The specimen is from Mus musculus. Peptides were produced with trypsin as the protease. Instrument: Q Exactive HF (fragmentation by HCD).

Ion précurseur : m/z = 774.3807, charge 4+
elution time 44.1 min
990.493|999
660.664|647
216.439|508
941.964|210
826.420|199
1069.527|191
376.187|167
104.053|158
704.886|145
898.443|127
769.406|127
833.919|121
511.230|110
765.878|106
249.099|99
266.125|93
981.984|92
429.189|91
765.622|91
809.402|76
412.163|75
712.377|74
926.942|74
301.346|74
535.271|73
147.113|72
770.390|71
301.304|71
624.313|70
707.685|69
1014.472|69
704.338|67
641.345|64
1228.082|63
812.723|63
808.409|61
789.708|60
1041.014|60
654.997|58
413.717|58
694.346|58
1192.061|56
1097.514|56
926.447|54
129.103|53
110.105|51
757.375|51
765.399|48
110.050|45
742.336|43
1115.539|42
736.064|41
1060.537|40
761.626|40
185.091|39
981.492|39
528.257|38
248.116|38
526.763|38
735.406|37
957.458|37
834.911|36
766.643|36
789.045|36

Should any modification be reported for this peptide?
No, there is none to report.

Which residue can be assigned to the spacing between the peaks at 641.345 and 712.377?
The difference is 71.032, which corresponds to alanine (A), residue mass 71.037.

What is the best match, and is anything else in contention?
QHYVLAGGMGTPSEEEPSRPSPAPRSGATK
Estimated probability: 99%
Other candidates: none in contention

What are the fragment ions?
y1+ 147.11
y14++ 704.89
y16++ 833.92
y17++ 898.44
y18++ 941.96
y19++ 990.49
y19+++ 660.66
y20++ 1041.01
y20+++ 694.35
y21++ 1069.53
y24++ 1192.06
b2+ 266.13
b3+ 429.19
b4+ 528.26
b5+ 641.35
b6+ 712.38
b7+ 769.41
b8+ 826.42
b8++ 413.72
b9+ 957.46
b10+ 1014.47
b11+ 1115.54
y1-H2O+ 129.10
y19-H2O++ 981.49
y19-NH3++ 981.98
b2-H2O+ 248.12
b2-NH3+ 249.10
b3-NH3+ 412.16
b4-NH3+ 511.23
b5-NH3+ 624.31
b8-H2O+ 808.41
b8-NH3+ 809.40
b11-H2O+ 1097.51
int(PS) 185.09
imm. M 104.05

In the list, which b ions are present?
b2, b3, b4, b5, b6, b7, b8, b9, b10 and b11.

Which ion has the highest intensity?
m/z 990.493 is identified as y19++, representing the last 19 residues (PSEEEPSRPSPAPRSGATK), charge 2+.

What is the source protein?
Huntingtin-interacting protein 1-related protein (Hip1r, Q9JKY5), residues 1007 to 1036.